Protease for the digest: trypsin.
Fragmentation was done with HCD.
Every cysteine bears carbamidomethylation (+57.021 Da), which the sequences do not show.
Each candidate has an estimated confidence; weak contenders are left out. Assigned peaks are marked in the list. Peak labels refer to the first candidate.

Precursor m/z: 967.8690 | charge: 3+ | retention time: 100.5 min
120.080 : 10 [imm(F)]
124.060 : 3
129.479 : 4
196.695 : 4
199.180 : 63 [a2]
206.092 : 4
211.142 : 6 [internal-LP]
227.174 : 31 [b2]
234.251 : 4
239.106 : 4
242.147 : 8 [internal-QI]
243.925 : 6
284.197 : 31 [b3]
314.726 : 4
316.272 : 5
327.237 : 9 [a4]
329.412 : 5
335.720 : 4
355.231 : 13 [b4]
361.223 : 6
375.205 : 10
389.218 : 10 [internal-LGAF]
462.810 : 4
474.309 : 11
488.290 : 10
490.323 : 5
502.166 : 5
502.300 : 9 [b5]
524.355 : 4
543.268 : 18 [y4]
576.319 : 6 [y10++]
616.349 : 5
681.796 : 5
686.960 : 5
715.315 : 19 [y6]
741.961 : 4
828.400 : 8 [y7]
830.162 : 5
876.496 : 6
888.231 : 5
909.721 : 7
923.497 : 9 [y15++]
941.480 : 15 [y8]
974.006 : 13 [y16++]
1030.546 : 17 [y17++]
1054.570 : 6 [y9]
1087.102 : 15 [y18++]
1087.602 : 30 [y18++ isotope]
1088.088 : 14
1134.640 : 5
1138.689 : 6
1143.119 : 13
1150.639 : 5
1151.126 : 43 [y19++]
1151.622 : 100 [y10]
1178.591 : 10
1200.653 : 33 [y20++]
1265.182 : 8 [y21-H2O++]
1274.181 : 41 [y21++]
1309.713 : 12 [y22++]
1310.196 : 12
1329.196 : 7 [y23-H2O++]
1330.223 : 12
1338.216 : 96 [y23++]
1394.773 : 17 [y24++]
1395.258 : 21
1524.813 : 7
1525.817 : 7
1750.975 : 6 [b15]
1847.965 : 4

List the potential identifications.
ILGAFVQIITFRDYLPILLGDHMQK
Conf.: very strong, 99%

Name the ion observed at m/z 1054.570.
The ion observed at m/z 1054.570 is y9. It represents the last 9 residues (ILLGDHMQK), charge 1+.